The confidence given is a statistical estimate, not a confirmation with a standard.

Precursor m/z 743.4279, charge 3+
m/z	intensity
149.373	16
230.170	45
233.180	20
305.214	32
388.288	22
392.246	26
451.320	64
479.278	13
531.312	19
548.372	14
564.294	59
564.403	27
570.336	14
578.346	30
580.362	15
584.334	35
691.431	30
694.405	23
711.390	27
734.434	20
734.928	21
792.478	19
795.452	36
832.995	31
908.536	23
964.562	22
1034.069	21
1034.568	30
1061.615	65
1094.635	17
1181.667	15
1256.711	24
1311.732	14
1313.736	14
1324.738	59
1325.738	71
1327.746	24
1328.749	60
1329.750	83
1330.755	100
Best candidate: [+304.2071]-SGN[+0.9840]GNK[+304.2071]PPSTDLK[+304.2071]
Probability: 98%
Mods: a TMTpro tag on the N-terminus, deamidation on N3, a TMTpro tag on K6 and a TMTpro tag on K13; Calculated mass: 2227.2630 Da; Error: -0.5 ppm; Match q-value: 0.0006; Protein match: Ras-related protein Rab-13 (RAB13, P51153); Taxon: Homo sapiens; Measured neutral mass: 2227.262 Da; Residues whose order the peaks leave open: G2-N3, G4-K6, P8-D11
Identified fragments:
* 1061.615 = y7
* 451.320 = y1
* 564.294 = b3
* 584.334 = b6++
* 305.214 = cleaved tag
* 832.995 = y10++
* 564.403 = y2
* 392.246 = b1
* 964.562 = y6
* 531.312 = y7++

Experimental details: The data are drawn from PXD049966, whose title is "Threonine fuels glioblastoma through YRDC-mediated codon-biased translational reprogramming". Biological source: Homo sapiens. Sample conditions: strain: GSC456; material: glioblastoma stem cells; health: glioblastoma; fraction: 04. The digest was prepared with trypsin. How were the spectra acquired? On Orbitrap Fusion Lumos, using HCD.